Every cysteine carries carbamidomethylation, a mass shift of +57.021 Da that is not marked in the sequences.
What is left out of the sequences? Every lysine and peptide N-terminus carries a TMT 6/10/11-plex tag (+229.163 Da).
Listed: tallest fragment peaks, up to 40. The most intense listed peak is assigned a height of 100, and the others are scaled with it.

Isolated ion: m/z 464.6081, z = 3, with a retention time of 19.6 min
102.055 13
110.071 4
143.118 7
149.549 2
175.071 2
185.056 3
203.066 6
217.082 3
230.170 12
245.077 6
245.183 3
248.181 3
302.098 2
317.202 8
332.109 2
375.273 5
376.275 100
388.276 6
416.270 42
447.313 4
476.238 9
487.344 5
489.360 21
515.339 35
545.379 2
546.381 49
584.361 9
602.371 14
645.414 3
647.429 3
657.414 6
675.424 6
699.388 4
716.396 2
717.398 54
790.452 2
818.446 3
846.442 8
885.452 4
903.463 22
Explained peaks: 376.275 is y1+ +K, 489.360 is y2+ +L, 245.183 is y2++, 546.381 is y3+ +G, 675.424 is y4+ +E, 790.452 is y5+ +D, 317.202 is b1+ +S, 416.270 is b2+ +V, 515.339 is b3+ +V, 602.371 is b4+ +S, 717.398 is b5+ +D, 846.442 is b6+ +E, 903.463 is b7+ +G, 657.414 is y4-H2O+, 584.361 is b4-H2O+, 699.388 is b5-H2O+, 885.452 is b7-H2O+, 388.276 is a2+, 487.344 is a3+, 818.446 is a6+, 175.071 is internal SD-CO, 185.056 is internal SD-H2O, 203.066 is internal SD, 217.082 is internal DE-CO, 245.077 is internal DE, 302.098 is internal DEG, 332.109 is internal SDE, 102.055 is Imm-E, 230.170 is whole tag
Best hit: SVVSDEGLK (secure)
Modifications: only the fixed ones
Elemental formula: C55[13C]8H108N12[15N]2O20
Theoretical neutral mass: 1390.8073 Da
Error: -3.5 ppm
Intensity explained: 91%
Protein match: Heat shock 70 kDa protein 1-like (HSPA1L, P34931)
Protein positions: 553-561
Organism: Homo sapiens
Measured neutral mass: 1390.802 Da

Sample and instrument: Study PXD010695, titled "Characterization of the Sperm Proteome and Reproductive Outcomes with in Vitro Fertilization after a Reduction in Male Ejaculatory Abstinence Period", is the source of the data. organism=Homo sapiens. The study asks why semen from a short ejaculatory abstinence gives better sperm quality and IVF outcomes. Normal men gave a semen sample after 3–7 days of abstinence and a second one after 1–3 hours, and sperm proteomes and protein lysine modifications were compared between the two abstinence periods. Conditions of this sample: material: sperm from semen; clinical group: normal. The proteins underwent trypsin digestion. Tandem mass spectra were obtained on Orbitrap Fusion by means of HCD fragmentation.